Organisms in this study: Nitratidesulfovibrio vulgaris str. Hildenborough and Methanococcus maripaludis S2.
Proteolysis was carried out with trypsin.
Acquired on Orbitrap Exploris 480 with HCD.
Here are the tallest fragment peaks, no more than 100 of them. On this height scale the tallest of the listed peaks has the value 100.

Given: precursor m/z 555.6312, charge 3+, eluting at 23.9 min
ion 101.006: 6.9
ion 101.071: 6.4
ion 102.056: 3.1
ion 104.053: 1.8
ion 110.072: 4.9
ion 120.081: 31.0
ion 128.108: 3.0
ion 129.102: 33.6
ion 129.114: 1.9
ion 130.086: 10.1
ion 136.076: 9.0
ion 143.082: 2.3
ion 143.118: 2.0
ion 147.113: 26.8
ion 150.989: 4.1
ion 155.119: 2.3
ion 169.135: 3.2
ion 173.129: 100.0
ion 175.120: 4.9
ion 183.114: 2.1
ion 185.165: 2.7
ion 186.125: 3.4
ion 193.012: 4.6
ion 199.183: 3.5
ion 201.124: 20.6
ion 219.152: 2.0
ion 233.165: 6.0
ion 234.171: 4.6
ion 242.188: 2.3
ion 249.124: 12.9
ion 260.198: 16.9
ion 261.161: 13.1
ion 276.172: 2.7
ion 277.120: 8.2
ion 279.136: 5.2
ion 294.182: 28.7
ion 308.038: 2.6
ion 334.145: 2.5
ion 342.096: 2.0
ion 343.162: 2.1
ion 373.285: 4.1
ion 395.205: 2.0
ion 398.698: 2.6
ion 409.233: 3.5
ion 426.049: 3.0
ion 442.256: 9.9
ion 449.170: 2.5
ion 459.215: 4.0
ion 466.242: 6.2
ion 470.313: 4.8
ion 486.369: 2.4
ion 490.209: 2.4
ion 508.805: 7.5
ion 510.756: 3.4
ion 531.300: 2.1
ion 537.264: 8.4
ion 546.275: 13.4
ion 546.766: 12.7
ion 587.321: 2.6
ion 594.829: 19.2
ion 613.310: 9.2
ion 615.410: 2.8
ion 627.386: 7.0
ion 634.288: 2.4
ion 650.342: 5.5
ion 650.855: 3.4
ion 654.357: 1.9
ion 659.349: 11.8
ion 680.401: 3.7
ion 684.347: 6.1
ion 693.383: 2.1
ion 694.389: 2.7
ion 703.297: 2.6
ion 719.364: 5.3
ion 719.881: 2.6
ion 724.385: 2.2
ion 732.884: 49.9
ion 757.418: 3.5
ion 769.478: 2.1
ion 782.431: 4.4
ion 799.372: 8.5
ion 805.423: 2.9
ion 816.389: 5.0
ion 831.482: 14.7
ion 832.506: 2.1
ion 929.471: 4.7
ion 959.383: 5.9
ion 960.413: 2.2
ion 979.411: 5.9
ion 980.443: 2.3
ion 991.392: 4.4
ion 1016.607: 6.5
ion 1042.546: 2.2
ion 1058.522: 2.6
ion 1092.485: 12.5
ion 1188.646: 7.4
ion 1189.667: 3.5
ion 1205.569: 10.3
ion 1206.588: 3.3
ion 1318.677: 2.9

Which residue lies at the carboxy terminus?
Lysine, i.e. K.

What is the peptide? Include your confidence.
{"TVFEGDGKSEEIIIK": "firm, 99%"}

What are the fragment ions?
a2 (173.129), y13(2+) (732.884), y1-18 (129.102), immonium F (120.081), y1 (147.113), b2 (201.124), y11(2+) (594.829), y2 (260.198), y7 (831.482), internal FE-28 (249.124), y12(2+) (659.349), y1-17 (130.086), internal FE (277.120), y9(2+) (508.805), y11 (1188.646), y9 (1016.607), y12-18(2+) (650.342), b8-18 (816.389), y3 (373.285), internal GK (186.125), immonium E (102.056), y5 (615.410), internal FEGD (449.170), y4 (486.369), y2-18 (242.188), b2-18 (183.114)

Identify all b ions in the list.
b2.

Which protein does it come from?
Uncharacterized protein (MMP1317, Q6LXN2, Methanococcus maripaludis), residues 152 to 166.